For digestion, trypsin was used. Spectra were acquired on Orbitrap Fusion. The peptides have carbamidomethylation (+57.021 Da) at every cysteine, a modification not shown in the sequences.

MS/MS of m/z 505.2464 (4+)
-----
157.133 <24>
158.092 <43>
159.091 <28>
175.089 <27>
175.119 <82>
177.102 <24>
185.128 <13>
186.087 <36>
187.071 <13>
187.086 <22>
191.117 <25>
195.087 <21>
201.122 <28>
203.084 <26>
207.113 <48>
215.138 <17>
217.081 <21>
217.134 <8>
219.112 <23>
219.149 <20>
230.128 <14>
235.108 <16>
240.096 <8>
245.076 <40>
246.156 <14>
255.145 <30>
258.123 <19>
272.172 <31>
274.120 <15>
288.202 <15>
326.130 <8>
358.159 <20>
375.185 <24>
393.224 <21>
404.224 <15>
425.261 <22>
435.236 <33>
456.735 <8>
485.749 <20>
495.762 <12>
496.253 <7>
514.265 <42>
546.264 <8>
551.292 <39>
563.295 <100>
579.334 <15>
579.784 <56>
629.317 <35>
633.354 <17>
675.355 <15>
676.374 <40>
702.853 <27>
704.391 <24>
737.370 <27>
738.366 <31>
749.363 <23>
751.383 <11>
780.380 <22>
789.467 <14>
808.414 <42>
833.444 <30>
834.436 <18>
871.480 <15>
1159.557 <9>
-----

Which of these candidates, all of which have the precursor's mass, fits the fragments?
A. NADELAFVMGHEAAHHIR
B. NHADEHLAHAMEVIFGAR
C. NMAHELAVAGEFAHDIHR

Option: A; peptide: NADELAFVMGHEAAHHIR.

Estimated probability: 99%
Interpreted peaks: 158.092 -> a2 | 175.119 -> y1 | 186.087 -> b2 | 288.202 -> y2 | 326.130 -> internal MGH | 358.159 -> internal DEL | 425.261 -> y3 | 485.749 -> y8 2+ | 514.265 -> y9 2+ | 579.784 -> y10 2+ | 629.317 -> y11 2+ | 633.354 -> y5 | 702.853 -> y12 2+ | 704.391 -> y6 | 738.366 -> y13 2+ | 833.444 -> y7
Probably mixed in: AMAWFASAR (2+), giving 203.084 -> b2 | 246.156 -> y2 | 274.120 -> b3 | 404.224 -> y4 | 551.292 -> y5 | 737.370 -> y6 | 808.414 -> y7